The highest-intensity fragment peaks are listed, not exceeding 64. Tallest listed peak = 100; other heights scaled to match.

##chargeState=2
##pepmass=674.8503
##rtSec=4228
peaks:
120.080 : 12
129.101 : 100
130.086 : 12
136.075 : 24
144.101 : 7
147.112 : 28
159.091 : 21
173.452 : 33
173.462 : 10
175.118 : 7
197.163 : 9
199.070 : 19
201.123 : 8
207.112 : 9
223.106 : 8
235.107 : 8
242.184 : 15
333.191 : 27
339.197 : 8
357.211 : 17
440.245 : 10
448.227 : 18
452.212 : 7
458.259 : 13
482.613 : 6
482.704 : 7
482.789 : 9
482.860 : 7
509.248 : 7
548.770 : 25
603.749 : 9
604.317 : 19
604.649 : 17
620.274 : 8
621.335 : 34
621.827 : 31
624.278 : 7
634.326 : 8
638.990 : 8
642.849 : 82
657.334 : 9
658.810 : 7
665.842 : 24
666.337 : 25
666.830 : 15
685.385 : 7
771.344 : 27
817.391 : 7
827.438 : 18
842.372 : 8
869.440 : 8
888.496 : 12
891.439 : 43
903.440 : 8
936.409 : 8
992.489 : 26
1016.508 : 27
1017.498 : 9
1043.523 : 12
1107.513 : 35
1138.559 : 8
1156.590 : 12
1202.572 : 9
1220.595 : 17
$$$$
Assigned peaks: y1 +K 147.112; y2 +W 333.191; y7 891.439; y8 +T 992.489; y9 +D 1107.513; y10 +L 1220.595; b2 +KL 242.184; b3 +D 357.211; b4 +T 458.259; b8²⁺ 452.212; b9 +L 1016.508; b10 +W 1202.572; y1-H2O 129.101; y1-NH3 130.086; y7-CH4SO 827.438; y10-CH4SO 1156.590; b3-H2O 339.197; b4-H2O 440.245; parent-CH4SO²⁺ 642.849; parent-H2O²⁺ 665.842; parent-NH3²⁺ 666.337; immonium W 159.091
ID: KLDTPSM(ox)NLWK [very strong, 99%]
Molecular formula: C60H97N15O18S
Calculated mass: 1347.6857 Da
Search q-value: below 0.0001
Protein's organism: Enterocloster hominis
Precursor neutral mass: 1347.686 Da
Residues the ladder does not order: P5-N8

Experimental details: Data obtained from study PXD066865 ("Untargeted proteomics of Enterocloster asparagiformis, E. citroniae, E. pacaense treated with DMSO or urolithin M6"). Conditions of this sample: material: cell lysate; treatment: vehicle (DMSO); time: 4 h. Digest: trypsin. Data acquired on Orbitrap Fusion.